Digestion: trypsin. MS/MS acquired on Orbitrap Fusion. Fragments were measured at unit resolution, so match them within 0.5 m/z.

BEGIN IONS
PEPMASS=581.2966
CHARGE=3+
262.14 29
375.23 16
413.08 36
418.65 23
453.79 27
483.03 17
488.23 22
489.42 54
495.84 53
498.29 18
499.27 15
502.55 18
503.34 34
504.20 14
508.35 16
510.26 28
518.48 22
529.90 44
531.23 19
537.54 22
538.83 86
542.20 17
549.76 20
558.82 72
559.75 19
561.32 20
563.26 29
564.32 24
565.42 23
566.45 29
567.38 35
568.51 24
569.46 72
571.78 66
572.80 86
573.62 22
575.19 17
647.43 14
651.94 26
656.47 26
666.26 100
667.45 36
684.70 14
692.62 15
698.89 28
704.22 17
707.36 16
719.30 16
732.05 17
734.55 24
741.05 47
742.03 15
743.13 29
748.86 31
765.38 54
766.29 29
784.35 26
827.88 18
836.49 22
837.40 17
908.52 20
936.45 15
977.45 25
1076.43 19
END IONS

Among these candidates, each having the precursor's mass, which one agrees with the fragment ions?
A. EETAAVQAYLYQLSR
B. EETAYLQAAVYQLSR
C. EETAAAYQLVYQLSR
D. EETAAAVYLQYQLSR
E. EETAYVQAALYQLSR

Final answer: B, EETAYLQAAVYQLSR.

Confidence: confident
Annotation: y2 = 262.14, y3 = 375.23, b4-H2O = 413.08, y7++ or b7++ = 418.65, b8++ = 453.79, b9++ = 489.42, y4 = 503.34, y4 M+1 = 504.20, y9++ = 518.48, b10-H2O++ = 529.90, b10++ = 538.83, y11++ = 656.47, y5 = 666.26, y5 M+1 = 667.45, b12++ = 684.70, b6 = 707.36, b13-H2O++ = 732.05, b13++ = 741.05, y6 = 765.38, y6 M+1 = 766.29, b14++ = 784.35, y7 = 836.49, b9 = 977.45, b10 = 1076.43